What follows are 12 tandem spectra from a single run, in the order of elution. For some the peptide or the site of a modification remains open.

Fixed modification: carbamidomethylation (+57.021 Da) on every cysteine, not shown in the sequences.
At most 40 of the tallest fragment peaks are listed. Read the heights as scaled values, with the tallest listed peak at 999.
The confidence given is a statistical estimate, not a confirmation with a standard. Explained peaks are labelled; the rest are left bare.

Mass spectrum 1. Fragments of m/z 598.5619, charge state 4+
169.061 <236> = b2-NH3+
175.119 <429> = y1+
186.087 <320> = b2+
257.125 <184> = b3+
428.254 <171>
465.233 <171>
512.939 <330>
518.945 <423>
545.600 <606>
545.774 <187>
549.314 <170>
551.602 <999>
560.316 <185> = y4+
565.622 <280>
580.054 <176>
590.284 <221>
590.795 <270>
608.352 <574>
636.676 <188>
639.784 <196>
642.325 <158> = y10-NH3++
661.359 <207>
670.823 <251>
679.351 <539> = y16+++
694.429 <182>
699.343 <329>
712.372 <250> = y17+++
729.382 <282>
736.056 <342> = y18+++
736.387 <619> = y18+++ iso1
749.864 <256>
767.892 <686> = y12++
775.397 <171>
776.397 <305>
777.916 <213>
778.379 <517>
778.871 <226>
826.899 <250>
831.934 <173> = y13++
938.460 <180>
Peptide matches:
- GQAVELMKPHKPDREDEKQR (very likely)
Monoisotopic mass: 2390.2125 Da; Taxon: Mus musculus

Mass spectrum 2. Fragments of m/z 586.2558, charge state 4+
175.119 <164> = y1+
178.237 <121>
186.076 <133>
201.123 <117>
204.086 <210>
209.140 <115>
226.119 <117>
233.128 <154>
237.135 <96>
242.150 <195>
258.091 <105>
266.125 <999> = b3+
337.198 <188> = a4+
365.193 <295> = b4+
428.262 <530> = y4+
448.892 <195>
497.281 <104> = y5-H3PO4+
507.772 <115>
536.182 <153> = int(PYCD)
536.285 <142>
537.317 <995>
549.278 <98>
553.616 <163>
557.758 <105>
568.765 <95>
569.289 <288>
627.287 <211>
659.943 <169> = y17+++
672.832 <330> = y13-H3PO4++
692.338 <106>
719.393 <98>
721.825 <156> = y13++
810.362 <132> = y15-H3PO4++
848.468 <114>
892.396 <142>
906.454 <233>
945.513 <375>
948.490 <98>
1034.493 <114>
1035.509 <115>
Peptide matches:
- AGHVPYCDPCKGPNGHS[+79.9663]PGVR (very likely)
Monoisotopic mass: 2340.9882 Da

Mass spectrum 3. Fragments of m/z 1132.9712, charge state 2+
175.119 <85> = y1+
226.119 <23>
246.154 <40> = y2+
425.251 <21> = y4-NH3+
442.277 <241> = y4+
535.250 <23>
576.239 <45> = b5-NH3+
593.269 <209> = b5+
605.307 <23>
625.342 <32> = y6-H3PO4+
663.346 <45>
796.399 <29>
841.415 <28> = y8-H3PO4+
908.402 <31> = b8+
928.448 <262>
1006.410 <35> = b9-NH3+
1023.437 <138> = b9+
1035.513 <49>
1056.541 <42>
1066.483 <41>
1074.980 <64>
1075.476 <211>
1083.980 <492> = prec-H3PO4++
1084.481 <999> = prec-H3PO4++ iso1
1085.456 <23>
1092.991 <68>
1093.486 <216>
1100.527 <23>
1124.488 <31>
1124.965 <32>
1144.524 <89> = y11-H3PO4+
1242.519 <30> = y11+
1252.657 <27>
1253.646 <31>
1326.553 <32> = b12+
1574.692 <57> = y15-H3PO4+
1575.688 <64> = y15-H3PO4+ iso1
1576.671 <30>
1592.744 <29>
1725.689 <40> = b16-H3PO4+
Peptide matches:
- RASYDSVEDSSESENS[+79.9663]PVAR (very likely)
Monoisotopic mass: 2263.9230 Da; Taxon: Mus musculus

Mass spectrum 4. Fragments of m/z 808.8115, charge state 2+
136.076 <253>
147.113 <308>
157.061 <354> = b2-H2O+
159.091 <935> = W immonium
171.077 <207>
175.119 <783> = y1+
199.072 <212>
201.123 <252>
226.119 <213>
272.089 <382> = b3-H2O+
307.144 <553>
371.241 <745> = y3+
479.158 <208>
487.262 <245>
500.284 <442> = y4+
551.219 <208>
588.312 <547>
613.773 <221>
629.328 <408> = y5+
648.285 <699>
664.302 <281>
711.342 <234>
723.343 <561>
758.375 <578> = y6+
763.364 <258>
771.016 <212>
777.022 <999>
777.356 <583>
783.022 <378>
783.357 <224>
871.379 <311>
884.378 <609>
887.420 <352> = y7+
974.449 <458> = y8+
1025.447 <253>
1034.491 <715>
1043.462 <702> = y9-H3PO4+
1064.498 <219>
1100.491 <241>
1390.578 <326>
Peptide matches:
- SSDWS[+79.9663]SEEEEPVR (likely)
- SS[+79.9663]DWSSEEEEPVR (long shot)
- S[+79.9663]SDWSSEEEEPVR (long shot)
The fragments leave the site open.
Taxon: Mus musculus

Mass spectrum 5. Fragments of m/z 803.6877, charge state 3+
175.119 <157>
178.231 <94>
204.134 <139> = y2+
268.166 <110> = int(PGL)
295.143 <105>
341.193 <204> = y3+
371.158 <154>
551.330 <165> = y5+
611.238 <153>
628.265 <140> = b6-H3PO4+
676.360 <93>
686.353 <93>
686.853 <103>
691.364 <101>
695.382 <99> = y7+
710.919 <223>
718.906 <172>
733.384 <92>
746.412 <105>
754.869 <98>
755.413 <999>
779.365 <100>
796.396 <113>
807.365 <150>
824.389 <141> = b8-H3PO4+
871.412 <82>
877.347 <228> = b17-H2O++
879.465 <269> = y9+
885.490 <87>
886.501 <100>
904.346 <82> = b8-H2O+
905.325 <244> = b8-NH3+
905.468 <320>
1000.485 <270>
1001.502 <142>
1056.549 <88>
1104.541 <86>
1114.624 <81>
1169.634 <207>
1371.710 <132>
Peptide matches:
- QGGRCS[+79.9663]PVPGLSSS[+79.9663]PSGSPLHGK (likely)
- QGGRCS[+79.9663]PVPGLS[+79.9663]SSPSGSPLHGK (long shot)
- QGGRCS[+79.9663]PVPGLSS[+79.9663]SPSGSPLHGK (long shot)
The fragments leave the site open.
Taxon: Mus musculus

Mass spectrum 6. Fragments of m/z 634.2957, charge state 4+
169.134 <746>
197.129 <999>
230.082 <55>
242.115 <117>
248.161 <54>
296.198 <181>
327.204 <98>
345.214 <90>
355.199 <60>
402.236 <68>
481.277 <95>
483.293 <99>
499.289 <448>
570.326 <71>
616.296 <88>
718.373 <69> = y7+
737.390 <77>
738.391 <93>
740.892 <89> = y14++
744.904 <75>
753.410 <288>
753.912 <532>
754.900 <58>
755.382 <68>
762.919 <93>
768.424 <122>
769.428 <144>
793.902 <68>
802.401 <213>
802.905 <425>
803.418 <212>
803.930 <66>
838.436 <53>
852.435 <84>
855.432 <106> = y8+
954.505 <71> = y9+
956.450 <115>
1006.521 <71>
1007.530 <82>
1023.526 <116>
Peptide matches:
- S[+79.9663]SSSVHLM[+15.9949]EPQTTVVHNATDGIK (long shot)
- SS[+79.9663]SSVHLM[+15.9949]EPQTTVVHNATDGIK (long shot)
- SSSS[+79.9663]VHLM[+15.9949]EPQTTVVHNATDGIK (long shot)
- SSS[+79.9663]SVHLM[+15.9949]EPQTTVVHNATDGIK (long shot)
The fragments leave the site open.

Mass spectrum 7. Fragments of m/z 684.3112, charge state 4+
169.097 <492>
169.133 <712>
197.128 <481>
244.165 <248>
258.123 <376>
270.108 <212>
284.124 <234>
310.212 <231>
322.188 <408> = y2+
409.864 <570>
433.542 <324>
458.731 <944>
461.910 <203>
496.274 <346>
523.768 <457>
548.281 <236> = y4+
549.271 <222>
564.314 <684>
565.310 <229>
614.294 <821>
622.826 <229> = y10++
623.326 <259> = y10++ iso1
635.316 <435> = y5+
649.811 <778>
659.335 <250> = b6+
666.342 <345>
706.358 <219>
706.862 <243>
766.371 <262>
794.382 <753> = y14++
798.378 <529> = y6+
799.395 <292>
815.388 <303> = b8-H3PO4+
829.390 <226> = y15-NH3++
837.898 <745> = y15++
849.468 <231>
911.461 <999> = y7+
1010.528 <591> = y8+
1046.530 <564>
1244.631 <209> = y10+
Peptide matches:
- KNVTESS[+79.9663]SFSGGDNPHVLYSPEFR (toss-up)
- KNVTESSS[+79.9663]FSGGDNPHVLYSPEFR (long shot)
- KNVTES[+79.9663]SSFSGGDNPHVLYSPEFR (long shot)
The fragments leave the site open.
Taxon: Mus musculus

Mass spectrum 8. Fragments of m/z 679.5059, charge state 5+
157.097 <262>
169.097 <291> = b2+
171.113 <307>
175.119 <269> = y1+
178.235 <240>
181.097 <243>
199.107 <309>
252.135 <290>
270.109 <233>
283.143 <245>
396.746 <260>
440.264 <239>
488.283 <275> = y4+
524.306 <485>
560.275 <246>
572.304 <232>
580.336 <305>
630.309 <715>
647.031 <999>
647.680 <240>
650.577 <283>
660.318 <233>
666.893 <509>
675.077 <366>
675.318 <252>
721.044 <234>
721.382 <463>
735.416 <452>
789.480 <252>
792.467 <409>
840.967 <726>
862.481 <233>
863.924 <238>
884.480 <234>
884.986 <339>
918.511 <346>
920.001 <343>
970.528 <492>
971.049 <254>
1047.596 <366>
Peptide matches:
- APES[+79.9663]DTGDEDQDQERDAVFLKDNHLAIER (toss-up)
- APESDT[+79.9663]GDEDQDQERDAVFLKDNHLAIER (long shot)
The fragments leave the site open.

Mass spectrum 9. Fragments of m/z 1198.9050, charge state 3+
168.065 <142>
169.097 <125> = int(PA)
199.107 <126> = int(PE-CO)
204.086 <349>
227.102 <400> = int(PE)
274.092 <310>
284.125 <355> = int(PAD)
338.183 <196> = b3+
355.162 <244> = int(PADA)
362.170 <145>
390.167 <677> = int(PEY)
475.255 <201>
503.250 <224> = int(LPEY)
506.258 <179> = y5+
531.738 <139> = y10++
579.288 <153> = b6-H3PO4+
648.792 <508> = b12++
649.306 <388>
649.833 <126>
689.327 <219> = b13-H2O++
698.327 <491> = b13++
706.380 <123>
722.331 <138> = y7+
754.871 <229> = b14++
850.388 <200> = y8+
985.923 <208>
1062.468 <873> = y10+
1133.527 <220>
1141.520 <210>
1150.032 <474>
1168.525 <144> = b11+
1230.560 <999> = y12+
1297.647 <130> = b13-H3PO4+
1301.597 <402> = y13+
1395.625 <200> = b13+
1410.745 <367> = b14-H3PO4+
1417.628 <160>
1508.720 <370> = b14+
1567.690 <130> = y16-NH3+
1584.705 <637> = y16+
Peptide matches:
- SLHTAS[+79.9663]PSHGIQVLPEYLPADAPAPDQTDSSGQK (likely)
- SLHT[+79.9663]ASPSHGIQVLPEYLPADAPAPDQTDSSGQK (long shot)
The fragments leave the site open.
Taxon: Mus musculus

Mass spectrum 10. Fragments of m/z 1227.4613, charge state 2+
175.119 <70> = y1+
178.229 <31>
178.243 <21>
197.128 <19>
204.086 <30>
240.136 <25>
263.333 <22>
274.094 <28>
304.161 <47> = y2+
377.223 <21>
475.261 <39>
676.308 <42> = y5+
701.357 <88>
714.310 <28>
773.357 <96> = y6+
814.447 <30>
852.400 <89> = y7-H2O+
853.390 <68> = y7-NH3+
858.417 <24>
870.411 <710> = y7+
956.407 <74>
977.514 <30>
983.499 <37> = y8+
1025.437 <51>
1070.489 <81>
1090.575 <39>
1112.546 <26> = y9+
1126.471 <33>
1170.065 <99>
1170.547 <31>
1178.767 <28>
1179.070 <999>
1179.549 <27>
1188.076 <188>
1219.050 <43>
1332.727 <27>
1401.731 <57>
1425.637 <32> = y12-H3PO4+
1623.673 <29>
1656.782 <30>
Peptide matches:
- YAGLDDT[+79.9663]DS[+79.9663]EDELPPGWEER (very likely)
- Y[+79.9663]AGLDDTDS[+79.9663]EDELPPGWEER (long shot)
The fragments leave the site open.
Monoisotopic mass: 2452.8985 Da; Taxon: Mus musculus

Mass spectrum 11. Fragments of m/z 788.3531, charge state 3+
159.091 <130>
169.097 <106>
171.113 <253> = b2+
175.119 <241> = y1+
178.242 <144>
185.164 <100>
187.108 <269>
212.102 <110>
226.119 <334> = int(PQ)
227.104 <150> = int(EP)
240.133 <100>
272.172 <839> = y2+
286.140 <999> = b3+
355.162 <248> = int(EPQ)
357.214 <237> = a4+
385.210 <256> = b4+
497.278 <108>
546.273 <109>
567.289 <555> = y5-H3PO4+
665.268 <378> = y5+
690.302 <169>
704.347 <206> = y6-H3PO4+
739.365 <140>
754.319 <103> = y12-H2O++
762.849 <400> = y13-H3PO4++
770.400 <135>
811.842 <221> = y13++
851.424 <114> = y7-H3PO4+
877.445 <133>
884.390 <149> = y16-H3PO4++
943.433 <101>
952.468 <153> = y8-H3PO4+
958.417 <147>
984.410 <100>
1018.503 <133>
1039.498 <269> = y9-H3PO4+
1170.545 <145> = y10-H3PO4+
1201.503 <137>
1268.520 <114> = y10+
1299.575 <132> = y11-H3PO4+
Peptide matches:
- GLDVLGGEPQEMSTFHPES[+79.9663]PR (near certain)
Monoisotopic mass: 2362.0301 Da; Taxon: Mus musculus

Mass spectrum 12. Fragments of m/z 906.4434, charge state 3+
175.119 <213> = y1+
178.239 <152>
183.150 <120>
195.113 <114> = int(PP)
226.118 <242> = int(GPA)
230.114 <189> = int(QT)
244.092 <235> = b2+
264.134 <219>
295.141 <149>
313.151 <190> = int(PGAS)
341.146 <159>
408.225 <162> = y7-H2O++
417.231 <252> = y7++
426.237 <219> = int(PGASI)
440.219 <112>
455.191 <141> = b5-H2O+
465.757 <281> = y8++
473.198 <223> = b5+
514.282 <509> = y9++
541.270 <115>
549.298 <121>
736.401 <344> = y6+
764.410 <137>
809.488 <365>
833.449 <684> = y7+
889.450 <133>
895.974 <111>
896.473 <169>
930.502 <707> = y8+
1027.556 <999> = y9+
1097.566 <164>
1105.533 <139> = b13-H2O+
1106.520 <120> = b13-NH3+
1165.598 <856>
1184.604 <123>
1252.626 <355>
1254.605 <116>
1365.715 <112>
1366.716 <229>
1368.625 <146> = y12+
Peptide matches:
- DQTGALGPAPGASILSSS[+79.9663]PPPPSTLYR (toss-up)
- DQTGALGPAPGASILS[+79.9663]SSPPPPSTLYR (long shot)
- DQTGALGPAPGASILSS[+79.9663]SPPPPSTLYR (long shot)
The fragments leave the site open.
Taxon: Mus musculus

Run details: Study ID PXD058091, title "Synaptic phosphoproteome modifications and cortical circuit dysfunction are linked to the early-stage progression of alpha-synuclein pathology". The analysed material came from Mus musculus. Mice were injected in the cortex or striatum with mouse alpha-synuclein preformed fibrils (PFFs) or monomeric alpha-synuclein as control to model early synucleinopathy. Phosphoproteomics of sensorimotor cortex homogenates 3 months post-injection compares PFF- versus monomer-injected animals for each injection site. The sample: strain: C57; material: sensorimotor cortex homogenate; treatment: alpha-synuclein preformed fibrils; time: 3 months post-injection; extract: phosphopeptide enrichment (PolyMAC). The digestion used trypsin. Fragmentation by HCD; spectra measured on Orbitrap Fusion Lumos.